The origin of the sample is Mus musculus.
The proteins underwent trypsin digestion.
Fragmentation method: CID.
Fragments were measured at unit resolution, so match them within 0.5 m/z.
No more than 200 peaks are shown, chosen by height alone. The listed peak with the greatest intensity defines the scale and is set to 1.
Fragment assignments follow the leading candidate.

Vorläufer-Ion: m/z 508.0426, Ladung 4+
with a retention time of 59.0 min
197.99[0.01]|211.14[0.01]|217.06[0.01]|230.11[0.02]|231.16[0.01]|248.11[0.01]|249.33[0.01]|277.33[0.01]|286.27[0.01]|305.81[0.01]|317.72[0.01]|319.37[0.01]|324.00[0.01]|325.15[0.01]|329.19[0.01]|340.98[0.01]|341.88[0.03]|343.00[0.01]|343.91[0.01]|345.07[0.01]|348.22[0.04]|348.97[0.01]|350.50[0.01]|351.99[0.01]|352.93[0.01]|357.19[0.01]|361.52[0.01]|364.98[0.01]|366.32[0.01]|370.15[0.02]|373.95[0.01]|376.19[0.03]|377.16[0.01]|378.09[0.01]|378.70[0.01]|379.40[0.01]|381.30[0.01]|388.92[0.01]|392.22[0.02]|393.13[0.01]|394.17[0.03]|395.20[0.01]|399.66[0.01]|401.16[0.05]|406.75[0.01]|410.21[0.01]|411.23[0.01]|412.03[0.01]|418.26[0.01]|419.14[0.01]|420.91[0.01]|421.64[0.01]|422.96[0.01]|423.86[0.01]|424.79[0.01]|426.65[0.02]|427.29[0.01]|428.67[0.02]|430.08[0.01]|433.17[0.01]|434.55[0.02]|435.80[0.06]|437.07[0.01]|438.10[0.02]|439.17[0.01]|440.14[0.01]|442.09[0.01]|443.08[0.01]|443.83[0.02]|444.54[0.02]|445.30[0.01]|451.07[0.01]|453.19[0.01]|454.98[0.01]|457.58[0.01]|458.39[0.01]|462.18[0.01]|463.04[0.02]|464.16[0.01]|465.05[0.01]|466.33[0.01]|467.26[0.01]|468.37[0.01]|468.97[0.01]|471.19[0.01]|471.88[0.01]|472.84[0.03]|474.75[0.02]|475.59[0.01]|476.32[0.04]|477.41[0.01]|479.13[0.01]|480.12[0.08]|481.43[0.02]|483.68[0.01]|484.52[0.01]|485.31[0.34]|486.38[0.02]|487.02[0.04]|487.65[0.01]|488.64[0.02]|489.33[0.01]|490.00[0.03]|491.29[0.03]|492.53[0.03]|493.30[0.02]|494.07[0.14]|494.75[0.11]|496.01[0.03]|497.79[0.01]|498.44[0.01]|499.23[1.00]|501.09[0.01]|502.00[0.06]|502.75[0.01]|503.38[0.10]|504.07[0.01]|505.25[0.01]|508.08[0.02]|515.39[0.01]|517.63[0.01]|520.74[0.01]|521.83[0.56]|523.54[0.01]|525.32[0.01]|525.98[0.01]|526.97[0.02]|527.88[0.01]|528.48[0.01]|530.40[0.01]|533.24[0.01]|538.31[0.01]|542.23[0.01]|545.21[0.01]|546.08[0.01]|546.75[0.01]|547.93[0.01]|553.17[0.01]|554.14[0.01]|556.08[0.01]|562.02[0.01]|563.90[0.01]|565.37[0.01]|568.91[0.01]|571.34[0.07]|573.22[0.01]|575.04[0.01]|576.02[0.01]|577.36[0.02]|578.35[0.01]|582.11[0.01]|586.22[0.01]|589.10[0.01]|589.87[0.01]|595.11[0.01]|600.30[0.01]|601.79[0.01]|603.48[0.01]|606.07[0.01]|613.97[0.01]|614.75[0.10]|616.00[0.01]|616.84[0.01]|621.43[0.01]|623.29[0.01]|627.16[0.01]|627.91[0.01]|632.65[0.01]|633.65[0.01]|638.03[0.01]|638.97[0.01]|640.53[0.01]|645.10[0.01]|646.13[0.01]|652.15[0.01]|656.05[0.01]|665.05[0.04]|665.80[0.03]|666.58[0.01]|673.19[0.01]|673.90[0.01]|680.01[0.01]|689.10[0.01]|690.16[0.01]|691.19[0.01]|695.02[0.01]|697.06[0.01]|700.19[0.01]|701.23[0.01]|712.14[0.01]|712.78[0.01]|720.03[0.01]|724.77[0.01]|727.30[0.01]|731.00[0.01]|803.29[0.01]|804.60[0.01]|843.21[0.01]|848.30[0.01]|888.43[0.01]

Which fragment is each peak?
376.19 -> y1; 435.80 -> b7-18^2+; 485.31 -> b3; 486.38 -> b3 isotope; 494.07 -> b8^2+; 521.83 -> y7^2+; 571.34 -> y8^2+; 614.75 -> y9^2+

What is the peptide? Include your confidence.
[+229.1629]-LAASQTSVPFDHLGK[+229.1629]
Reliability: almost certain, 99%

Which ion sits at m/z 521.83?
You are looking at y7^2+ at m/z 521.83, which corresponds to the last 7 residues (PFDHLGK), charge 2+.